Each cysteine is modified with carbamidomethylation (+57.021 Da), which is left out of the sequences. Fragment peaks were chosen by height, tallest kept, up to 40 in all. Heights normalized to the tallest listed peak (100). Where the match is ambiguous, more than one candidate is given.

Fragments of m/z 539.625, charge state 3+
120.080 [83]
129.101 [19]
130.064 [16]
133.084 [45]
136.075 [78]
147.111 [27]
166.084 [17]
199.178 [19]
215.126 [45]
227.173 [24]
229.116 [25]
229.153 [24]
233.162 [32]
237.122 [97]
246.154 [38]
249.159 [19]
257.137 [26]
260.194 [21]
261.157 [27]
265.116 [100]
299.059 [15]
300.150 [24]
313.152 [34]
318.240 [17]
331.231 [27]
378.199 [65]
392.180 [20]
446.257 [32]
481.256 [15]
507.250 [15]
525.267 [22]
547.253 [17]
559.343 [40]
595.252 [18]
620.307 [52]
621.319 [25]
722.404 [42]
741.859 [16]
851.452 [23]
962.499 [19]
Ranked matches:
  TYLFLQEYLDAIK (confidence 0.99)
PTMs: none | Elemental formula: C78H117N15O22 | Calculated mass: 1615.8498 Da | Share of listed intensity explained: 62% | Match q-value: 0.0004 | Protein's organism: Homo sapiens | Observed mass: 1615.853 Da | Order taken from the database: T1-Y2, L5-Q6
Peak labels: 265.116: b2; 237.122: a2; 120.080: immonium F; 136.075: immonium Y; 378.199: b3; 722.404: y6; 559.343: y5; 233.162: int(LF-CO); 446.257: y4; 261.157: int(LF); 331.231: y3; 147.111: y1; 229.116: int(LD); 300.150: int(LDA); 851.452: y7; 525.267: b4; 260.194: y2; 392.180: int(YLD); 129.101: y1-H2O; 507.250: b4-H2O

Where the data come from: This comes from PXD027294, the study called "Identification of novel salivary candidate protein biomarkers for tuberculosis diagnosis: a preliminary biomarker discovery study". The analysed material came from Homo sapiens. Saliva from people presenting with symptoms suggestive of tuberculosis was profiled by label-free shotgun proteomics to find candidate diagnostic protein biomarkers. Eleven confirmed TB cases were age-matched with eleven patients with other respiratory diseases, and pooled TB and non-TB samples were also run. The sample: material: saliva. Protein digestion was performed with trypsin. Fragmentation: HCD; instrument: Q Exactive.